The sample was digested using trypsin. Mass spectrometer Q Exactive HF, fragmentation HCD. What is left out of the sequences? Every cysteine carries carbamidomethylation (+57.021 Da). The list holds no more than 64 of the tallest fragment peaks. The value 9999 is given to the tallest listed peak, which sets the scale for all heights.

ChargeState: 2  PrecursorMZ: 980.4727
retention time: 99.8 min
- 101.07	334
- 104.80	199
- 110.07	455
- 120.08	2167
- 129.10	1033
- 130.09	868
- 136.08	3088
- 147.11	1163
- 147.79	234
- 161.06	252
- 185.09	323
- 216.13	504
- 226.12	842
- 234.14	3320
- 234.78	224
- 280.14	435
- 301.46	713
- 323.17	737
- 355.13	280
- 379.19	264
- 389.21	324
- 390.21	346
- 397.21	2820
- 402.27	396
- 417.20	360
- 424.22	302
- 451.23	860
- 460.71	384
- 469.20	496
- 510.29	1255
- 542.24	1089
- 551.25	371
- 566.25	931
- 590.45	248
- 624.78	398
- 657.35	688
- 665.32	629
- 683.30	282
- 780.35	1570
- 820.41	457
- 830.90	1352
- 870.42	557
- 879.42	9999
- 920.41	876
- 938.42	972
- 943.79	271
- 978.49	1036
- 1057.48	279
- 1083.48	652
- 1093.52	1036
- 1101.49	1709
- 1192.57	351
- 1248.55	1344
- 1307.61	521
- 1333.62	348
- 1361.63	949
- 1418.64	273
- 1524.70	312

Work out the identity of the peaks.
101.07 imm. Q, 120.08 imm. F, 129.10 y1-H2O, 130.09 y1-NH3, 136.08 imm. Y, 147.11 y1, 185.09 b2-H2O, 216.13 y2-H2O, 226.12 PQ internal, 234.14 y2, 323.17 PPQ internal, 379.19 b4-H2O, 397.21 b4, 424.22 YFL internal, 451.23 PPQQ internal, 510.29 y4, 566.25 PPQQD internal, 657.35 y5, 665.32 PPQQDV internal, 820.41 y6, 830.90 y14 2+, 870.42 y15-H2O 2+, 879.42 y15 2+, 978.49 y8, 1093.52 y9, 1192.57 y10, 1307.61 y11, 1418.64 y12-NH3

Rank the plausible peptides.
1) TTPPQQDVDGTYFLYSK, 0.99

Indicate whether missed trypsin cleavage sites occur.
None present.

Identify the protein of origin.
Ig-like domain-containing protein (A0A8D0N658), residues 567 to 583 (shared; other genes: 22).